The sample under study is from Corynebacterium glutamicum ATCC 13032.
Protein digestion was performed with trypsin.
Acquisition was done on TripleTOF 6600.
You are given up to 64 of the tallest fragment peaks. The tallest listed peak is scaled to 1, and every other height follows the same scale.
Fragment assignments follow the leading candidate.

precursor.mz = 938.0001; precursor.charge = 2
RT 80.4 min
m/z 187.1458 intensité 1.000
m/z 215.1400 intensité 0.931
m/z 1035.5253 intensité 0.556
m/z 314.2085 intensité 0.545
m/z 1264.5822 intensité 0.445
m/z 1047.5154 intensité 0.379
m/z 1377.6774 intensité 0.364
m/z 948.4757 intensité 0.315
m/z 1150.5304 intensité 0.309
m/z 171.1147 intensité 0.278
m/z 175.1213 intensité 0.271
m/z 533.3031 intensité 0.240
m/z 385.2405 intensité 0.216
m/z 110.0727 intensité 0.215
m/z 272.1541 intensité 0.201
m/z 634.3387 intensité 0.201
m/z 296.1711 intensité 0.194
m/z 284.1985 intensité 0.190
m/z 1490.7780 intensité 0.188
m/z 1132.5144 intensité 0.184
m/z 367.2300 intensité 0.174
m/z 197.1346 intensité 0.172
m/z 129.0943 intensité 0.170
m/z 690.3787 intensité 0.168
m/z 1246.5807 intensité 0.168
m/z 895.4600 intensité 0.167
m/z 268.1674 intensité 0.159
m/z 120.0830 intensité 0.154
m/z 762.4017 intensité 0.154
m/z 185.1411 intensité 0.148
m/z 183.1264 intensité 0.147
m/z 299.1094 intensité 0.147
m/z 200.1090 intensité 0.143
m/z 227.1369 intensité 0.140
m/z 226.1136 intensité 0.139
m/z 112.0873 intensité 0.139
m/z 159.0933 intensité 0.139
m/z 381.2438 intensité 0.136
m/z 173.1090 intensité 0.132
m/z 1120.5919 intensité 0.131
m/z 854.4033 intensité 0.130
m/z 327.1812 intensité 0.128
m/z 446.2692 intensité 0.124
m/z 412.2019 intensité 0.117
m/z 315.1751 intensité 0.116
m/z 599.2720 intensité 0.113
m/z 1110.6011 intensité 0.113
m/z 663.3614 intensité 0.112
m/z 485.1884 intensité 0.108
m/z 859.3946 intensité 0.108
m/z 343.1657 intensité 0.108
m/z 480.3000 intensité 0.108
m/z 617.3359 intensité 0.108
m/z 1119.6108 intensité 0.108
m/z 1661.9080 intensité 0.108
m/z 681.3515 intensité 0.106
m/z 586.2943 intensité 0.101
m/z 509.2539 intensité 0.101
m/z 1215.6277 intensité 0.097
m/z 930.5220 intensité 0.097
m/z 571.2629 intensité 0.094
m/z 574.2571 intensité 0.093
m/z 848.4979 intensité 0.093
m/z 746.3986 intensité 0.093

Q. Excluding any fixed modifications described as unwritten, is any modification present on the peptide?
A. No modifications to list.

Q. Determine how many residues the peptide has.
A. Peptide length = 17 residues.

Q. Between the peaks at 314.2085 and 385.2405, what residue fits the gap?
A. It works out to 71.0320, which fits alanine (A) (residue mass 71.0371).

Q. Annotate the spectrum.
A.
  175.1213 y1 +R
  446.2692 y4 +TLG
  533.3031 y5 +S
  762.4017 y7 +QT
  948.4757 y8 +W
  1035.5253 y9 +S
  1150.5304 y10 +D
  1264.5822 y11 +N
  1377.6774 y12 +L
  1490.7780 y13 +L
  215.1400 b2 +TI
  314.2085 b3 +V
  385.2405 b4 +A
  617.3359 y6-NH3
  509.2539 y9-H2O^2+
  1246.5807 y11-H2O
  367.2300 b4-H2O
  187.1458 a2
  284.1985 internal IVA
  112.0873 imm(R-NH3)
  159.0933 imm(W)

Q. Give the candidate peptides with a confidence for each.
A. TIVALLNDSWQTSTLGR [99%]

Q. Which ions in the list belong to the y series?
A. y1, y4, y5, y7, y8, y9, y10, y11, y12 and y13.

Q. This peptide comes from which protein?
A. Cytochrome bc1 complex Rieske iron-sulfur subunit (qcrA, Q79VE8), residues 143 to 159.

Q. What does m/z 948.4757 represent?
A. m/z 948.4757 is assigned as y8, that is, the last 8 residues (WQTSTLGR), charge 1+.